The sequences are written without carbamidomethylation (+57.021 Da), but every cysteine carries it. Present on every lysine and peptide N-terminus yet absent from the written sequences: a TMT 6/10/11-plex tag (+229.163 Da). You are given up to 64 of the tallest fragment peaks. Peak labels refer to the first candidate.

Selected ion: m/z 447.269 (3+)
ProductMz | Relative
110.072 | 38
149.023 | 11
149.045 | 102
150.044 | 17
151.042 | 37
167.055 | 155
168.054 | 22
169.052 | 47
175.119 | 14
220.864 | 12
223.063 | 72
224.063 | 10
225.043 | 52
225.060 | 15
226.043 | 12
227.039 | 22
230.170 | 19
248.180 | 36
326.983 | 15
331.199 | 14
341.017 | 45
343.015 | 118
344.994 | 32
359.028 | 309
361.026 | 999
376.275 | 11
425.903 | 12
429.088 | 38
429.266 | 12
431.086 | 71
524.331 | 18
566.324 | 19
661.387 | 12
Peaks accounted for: 110.072 -> immonium H | 566.324 -> b3 | 230.170 -> tag ion | 524.331 -> y4 | 331.199 -> y5^2 | 175.119 -> y1 | 429.266 -> b2 | 661.387 -> y5
Best candidate: AQHIHHVIR, probability 0.80; or something else, probability 0.20
Observed mass: 1338.785 Da

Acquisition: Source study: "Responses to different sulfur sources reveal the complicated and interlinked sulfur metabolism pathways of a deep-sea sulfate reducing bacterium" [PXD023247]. Taxonomy: Oceanidesulfovibrio marinus. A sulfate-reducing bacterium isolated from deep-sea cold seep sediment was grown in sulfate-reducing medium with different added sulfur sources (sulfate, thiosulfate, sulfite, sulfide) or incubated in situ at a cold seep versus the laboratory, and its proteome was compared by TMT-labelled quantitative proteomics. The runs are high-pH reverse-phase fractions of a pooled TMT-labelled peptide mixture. Sample conditions: run type: fraction series; strain: CS1; material: cells. Peptides were produced with trypsin as the protease. Instrument and fragmentation method: Q Exactive Plus, HCD.